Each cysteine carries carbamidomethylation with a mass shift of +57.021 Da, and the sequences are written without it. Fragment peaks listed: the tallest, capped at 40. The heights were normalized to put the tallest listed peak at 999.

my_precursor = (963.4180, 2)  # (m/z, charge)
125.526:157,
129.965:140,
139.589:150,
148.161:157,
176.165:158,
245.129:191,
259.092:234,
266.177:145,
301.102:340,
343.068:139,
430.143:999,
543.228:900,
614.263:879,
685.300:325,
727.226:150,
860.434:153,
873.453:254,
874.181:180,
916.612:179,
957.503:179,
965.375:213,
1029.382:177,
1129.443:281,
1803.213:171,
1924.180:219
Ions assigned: 301.10 = b2 +(ac)-EE | 430.14 = b3 +E | 543.23 = b4 +L | 245.13 = y2-NH3
Candidate: (ac)-EEELQHSHCVNCVSR
Confidence: 60%
Alternative assignments: none in contention
Measured neutral mass: 1924.821 Da

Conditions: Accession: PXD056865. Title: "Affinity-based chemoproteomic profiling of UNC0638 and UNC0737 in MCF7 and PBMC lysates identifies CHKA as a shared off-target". Species of origin: Homo sapiens. The sample: strain: peripheral blood mononuclear cells; material: whole cell lysate; extract: affinity pull-down on immobilised UNC0965 (biotinylated UNC0638). The protein sample was treated with trypsin for digestion. Mass spectrometer used: Q Exactive. Processing: isotope clusters collapsed and converted to charge 1; other peaks left as measured.